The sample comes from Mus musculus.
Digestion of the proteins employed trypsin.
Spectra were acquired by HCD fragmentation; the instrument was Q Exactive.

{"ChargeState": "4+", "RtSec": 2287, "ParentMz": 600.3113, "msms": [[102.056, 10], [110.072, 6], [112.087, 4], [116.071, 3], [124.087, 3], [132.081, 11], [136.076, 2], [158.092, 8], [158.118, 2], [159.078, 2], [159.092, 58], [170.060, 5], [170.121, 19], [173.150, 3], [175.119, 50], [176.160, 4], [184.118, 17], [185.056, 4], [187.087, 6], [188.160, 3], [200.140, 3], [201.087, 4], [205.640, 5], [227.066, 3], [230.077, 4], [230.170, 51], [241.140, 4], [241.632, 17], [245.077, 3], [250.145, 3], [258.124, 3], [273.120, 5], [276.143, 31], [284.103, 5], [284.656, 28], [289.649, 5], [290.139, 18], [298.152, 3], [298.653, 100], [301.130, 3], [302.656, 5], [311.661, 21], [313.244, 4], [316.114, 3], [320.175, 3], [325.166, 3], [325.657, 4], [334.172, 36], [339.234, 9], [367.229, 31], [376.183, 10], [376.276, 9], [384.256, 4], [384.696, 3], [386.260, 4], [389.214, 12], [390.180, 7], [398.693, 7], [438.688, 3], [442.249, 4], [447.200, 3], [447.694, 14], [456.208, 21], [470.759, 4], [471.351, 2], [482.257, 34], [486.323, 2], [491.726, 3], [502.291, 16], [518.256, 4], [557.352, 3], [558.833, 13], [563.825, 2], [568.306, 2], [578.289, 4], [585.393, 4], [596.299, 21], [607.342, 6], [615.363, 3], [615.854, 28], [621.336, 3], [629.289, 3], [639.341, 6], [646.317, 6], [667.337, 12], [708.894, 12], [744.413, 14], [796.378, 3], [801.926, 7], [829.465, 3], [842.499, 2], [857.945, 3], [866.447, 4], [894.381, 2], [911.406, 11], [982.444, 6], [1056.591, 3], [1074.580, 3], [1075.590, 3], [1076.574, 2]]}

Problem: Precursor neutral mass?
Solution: The neutral mass is 2397.216 Da, from (m/z − 1.00728) × 4.

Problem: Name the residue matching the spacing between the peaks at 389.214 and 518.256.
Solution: Between the peaks lies a gap of 129.042, matching glutamate (E), for which the residue mass is 129.043.

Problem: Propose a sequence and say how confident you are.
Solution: (tmt)-HDNAEDAWNLK(tmt)QEVDR (prob. 99%)

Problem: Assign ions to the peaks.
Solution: 175.119 [y1+ +R]; 389.214 [y3+ +VD]; 518.256 [y4+ +E]; 646.317 [y5+ +Q]; 502.291 [y6++ +K(tmt)]; 558.833 [y7++ +L]; 615.854 [y8++ +N]; 708.894 [y9++ +W]; 744.413 [y10++ +A]; 801.926 [y11++ +D]; 866.447 [y12++ +E]; 367.229 [b1+ +(tmt)-H]; 184.118 [b1++]; 482.257 [b2+ +D]; 241.632 [b2++]; 596.299 [b3+ +N]; 298.653 [b3++]; 667.337 [b4+ +A]; 334.172 [b4++]; 796.378 [b5+ +E]; 398.693 [b5++]; 911.406 [b6+ +D]; 456.208 [b6++]; 982.444 [b7+ +A]; 491.726 [b7++]; 158.092 [y1-NH3+]; 273.120 [y2-NH3+]; 629.289 [y5-NH3+]; 607.342 [y8-NH3++]; 578.289 [b3-H2O+]; 289.649 [b3-H2O++]; 290.139 [b3-NH3++]; 325.166 [b4-H2O++]; 325.657 [b4-NH3++]; 390.180 [b5-NH3++]; 894.381 [b6-NH3+]; 447.200 [b6-H2O++]; 447.694 [b6-NH3++]; 339.234 [a1+]; 568.306 [a3+]; 639.341 [a4+]; 201.087 [AE internal]; 227.066 [ED-H2O internal]; 230.077 [DN internal]; 245.077 [ED internal]; 258.124 [AW internal]; 301.130 [WN internal]; 316.114 [AED internal]; 471.351 [LK(tmt) internal]; 486.323 [K(tmt)Q internal]; 585.393 [NLK(tmt) internal]; 615.363 [K(tmt)QE internal]; 102.056 [immonium E]; 110.072 [immonium H]; 112.087 [immonium R-NH3]; 159.092 [immonium W]; 230.170 [tag ion]

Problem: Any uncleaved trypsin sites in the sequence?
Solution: 1: after K11.